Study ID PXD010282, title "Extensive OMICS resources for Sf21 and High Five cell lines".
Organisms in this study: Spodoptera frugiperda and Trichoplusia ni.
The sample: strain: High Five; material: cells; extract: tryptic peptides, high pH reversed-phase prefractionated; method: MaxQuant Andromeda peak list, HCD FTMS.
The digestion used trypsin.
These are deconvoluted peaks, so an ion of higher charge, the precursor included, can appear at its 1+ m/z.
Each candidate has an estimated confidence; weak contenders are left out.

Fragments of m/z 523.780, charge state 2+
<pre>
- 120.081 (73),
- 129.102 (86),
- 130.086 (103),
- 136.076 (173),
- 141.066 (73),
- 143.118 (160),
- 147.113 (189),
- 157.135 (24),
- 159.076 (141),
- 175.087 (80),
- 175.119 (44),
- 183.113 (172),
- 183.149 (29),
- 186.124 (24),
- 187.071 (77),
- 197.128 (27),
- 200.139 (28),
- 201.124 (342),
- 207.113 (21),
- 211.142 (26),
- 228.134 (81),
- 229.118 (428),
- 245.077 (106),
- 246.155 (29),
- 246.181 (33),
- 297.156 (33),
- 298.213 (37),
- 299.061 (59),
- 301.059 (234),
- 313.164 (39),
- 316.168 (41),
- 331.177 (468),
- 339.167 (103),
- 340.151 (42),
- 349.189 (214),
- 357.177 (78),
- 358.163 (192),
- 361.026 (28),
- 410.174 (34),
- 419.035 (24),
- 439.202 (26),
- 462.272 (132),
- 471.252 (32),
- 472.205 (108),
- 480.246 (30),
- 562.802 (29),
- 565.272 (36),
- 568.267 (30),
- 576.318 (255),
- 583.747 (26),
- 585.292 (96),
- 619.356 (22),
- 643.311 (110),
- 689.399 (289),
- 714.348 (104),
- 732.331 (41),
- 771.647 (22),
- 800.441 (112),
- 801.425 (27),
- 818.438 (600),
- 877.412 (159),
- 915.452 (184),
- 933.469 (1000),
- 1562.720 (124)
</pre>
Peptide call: LDELNLW(ox)K
Estimated confidence: 45%
Competing matches: LDELNIW(ox)K, 45%
Marked peaks under the best match: 933.469 [y7] | 818.438 [y6] | 331.177 [y2-18] | 229.118 [b2] | 201.124 [a2] | 689.399 [y5] | 576.318 [y4] | 349.189 [y2] | 358.163 [b3] | 147.113 [y1] | 915.452 [y7-18] | 462.272 [y3] | 800.441 [y6-18] | 472.205 [internal-DELN] | 245.077 [internal-DE] | 339.167 [internal-ELN-18] | 130.086 [y1-17] | 585.292 [b5] | 129.102 [y1-18] | 228.134 [internal-LN] | 357.177 [internal-ELN] | 340.151 [b3-18] | 316.168 [internal-LW(ox)] | 471.252 [b4] | 568.267 [b5-17] | 200.139 [internal-LN-28] | 801.425 [y6-17]